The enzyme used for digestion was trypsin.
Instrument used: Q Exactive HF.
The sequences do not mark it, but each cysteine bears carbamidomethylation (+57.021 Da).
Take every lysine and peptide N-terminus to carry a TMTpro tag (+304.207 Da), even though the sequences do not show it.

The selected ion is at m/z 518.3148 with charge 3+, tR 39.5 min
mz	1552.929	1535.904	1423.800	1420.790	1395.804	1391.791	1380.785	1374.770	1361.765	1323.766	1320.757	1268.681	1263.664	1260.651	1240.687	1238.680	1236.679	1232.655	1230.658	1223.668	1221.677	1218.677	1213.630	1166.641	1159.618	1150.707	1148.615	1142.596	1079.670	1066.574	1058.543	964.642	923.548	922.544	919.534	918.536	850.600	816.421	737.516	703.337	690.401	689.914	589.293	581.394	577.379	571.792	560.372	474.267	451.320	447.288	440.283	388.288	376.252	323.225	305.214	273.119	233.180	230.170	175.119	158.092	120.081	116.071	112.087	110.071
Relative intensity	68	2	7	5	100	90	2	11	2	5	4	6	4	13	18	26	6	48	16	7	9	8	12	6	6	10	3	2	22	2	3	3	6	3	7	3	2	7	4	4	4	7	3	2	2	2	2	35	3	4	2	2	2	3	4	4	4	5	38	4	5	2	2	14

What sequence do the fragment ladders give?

The neutral mass is 1551.923 Da for the 3+ precursor at m/z 518.3148.

y ladder from the C-terminus, baseline water + proton = 19.018:
y1 175.119: +156.101 = R
y(n) 474.267: +299.148 = a gap (could be L/I + W, in either order)
y(n) 589.293: +115.026 = D
y(n) 703.337: +114.044 = N
y(n) 816.421: +113.084 = L/I
Intact peptide (MH+) less the final y ion: 736.51 = K(+304.21) with the terminal +304.21

b ladder, starting at 1.007 for a proton, read from the N-terminus:
b1 737.516: +736.509 = K(+304.21) with the terminal +304.21
b2 850.600: +113.084 = L/I
b3 964.642: +114.042 = N
b4 1079.670: +115.028 = D
b5 1150.707: +71.037 = A
MH+ less water exceeds the last b ion by 384.21, corresponding to a gap (residues unknown)

Given the precursor mass, the b ion at 1150.707 and the y ion at 175.119 break bonds that are 228.11 apart: a gap (could be D + L/I, or E + V, or M + P, in either order)

Result: KLNDA[228.11]R, incomplete where a mass is shown. Any L could be I.

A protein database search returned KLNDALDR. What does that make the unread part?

LD weighs 228.111, for the gap of 228.11.
Its calculated mass is 1551.923 Da, and the precursor gives 1551.923.

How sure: near certain
Fragment ions:
1552.929  precursor
175.119  y1
474.267  y4
1079.670  b4
1150.707  b5
816.421  y7
689.914  b7++
273.119  y2-NH3
305.214  whole tag
737.516  b1
703.337  y6
158.092  y1-NH3
964.642  b3
589.293  y5
112.087  Imm-R-NH3
850.600  b2